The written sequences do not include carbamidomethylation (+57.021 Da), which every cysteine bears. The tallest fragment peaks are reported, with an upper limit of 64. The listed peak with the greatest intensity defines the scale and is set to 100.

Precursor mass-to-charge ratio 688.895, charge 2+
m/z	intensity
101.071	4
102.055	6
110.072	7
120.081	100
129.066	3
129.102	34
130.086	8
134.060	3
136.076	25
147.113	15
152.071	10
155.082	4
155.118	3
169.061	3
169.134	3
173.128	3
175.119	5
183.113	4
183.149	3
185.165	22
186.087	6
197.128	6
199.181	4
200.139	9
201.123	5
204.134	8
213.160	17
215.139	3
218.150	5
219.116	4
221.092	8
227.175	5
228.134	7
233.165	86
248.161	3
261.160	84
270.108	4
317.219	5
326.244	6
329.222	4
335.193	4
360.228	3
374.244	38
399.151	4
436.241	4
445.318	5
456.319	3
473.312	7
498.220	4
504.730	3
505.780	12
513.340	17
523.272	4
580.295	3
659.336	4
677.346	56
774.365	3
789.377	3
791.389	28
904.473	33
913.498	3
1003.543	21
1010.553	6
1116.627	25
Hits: {"FILVINPGSTSTK": "secure, 99%"}
PTMs: none; Calculated monoisotopic mass: 1375.7711 Da; Intensity explained: 77%; Bonds covered: 11 of 12; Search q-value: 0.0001; Organism: Coprothermobacter proteolyticus; Stretches of unproven order: F1-I2
Ions assigned: {"y1+": 147.113, "y2+": 248.161, "y3+": 335.193, "y4+": 436.241, "y5+": 523.272, "y6+": 580.295, "y7+": 677.346, "y8+": 791.389, "y9+": 904.473, "y10+": 1003.543, "y11+": 1116.627, "b2+": 261.160, "b3+": 374.244, "b4+": 473.312, "y1-H2O+": 129.102, "y1-NH3+": 130.086, "y7-H2O+": 659.336, "y8-NH3+": 774.365, "a2+": 233.165, "a4+": 445.318, "internal PG": 155.082, "internal LV-CO": 185.165, "internal IL-CO": 199.181, "internal IN-CO": 200.139, "internal LV": 213.160, "internal IL": 227.175, "internal IN": 228.134, "internal ILV": 326.244, "imm F": 120.081}

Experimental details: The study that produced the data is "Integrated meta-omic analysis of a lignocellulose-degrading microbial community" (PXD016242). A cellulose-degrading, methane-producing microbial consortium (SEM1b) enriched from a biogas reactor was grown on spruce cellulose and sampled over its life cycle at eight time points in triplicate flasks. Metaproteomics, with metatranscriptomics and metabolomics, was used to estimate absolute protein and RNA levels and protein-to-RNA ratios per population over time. Experimental condition: organism: SEM1b microbial consortium (Ruminiclostridium thermocellum, Coprothermobacter proteolyticus, Methanothermobacter thermautotrophicus and others); material: cells from culture; medium: spruce cellulose medium; time: 23 h. Digested with trypsin. Spectra from Q Exactive, fragmentation method HCD.